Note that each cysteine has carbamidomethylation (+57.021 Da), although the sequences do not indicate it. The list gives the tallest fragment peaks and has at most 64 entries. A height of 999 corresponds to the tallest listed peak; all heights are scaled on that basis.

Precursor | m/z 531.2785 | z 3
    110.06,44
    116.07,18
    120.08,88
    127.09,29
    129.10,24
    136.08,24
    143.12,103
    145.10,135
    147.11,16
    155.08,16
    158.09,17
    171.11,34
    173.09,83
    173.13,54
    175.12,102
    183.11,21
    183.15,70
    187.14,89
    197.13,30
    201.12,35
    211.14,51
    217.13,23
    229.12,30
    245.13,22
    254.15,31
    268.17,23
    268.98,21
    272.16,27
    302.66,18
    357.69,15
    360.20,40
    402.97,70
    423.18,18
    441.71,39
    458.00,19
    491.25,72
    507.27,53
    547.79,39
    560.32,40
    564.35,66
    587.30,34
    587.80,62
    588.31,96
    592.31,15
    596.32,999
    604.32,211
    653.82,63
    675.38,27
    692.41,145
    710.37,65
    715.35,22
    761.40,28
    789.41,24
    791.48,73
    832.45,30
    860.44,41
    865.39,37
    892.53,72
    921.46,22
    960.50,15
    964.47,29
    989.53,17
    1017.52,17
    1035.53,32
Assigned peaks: no ion series assigned
Proposed peptide: no reliable match
Observed mass: 1590.814 Da

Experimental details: The peptides come from proteins digested with trypsin. Measured on Q Exactive (HCD).